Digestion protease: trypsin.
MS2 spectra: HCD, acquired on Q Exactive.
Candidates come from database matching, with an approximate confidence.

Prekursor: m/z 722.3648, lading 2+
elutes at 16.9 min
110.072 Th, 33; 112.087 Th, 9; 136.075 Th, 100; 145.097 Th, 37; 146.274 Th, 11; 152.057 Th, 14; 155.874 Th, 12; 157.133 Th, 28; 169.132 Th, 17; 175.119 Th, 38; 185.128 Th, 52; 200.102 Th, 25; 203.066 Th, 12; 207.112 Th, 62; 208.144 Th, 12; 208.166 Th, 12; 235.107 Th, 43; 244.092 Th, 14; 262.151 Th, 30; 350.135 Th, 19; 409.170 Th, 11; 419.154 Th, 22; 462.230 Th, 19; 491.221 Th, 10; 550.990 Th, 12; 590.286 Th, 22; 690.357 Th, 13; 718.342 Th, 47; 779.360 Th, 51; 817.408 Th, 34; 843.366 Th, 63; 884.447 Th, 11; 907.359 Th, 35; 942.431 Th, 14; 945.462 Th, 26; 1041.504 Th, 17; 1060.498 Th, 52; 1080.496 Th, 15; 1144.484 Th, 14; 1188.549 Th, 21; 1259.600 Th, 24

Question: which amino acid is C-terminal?
Arginine, i.e. R.

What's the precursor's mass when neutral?
The expression (m/z − 1.00728) × 2 evaluates to 1442.715 Da.

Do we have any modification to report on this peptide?
Negative.

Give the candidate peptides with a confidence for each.
ALAQDQVQQAESR - near certain, 99%

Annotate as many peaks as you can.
[(112.087, "Imm-R-NH3"), (157.133, "a2"), (175.119, "y1"), (185.128, "b2"), (262.151, "y2"), (462.230, "y4"), (590.286, "y5"), (718.342, "y6"), (817.408, "y7"), (945.462, "y8"), (1060.498, "y9"), (1188.549, "y10"), (1259.600, "y11")]

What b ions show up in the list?
b2.

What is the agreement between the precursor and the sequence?
The calculated m/z equals 722.3630; accordingly, the error equals +2.5 ppm.